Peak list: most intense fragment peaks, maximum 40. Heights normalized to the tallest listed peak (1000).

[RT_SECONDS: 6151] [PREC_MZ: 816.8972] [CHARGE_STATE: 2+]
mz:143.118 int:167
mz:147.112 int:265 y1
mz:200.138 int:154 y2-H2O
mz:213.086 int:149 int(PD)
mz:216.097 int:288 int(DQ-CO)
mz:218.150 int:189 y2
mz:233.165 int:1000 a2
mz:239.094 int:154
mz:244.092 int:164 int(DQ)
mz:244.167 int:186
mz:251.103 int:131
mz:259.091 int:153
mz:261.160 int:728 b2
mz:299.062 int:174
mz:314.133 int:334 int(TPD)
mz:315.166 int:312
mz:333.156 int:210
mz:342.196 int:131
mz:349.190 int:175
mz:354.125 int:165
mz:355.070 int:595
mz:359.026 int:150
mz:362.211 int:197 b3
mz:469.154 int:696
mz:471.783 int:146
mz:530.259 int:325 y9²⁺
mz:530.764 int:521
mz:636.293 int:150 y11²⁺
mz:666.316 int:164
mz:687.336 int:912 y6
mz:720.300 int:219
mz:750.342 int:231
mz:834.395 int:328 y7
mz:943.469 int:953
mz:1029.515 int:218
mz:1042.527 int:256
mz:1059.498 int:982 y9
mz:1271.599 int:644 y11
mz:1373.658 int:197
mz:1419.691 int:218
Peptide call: FITPDPQFPDQEAK (99%)
Chemical formula: C75H109N17O24
Calculated mass: 1631.7831 Da
Explained intensity: 51%
Precursor neutral mass: 1631.780 Da
Residues whose order the peaks leave open: F1-I2, P4-D5, P6-Q7, P9-E12

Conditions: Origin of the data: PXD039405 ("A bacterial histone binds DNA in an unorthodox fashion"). The sample: organism: Bdellovibrio bacteriovorus; material: cells; extract: whole cell extract; method: Q Exactive, HCD, 120 min gradient. Proteolysis was carried out with trypsin. These are HCD spectra.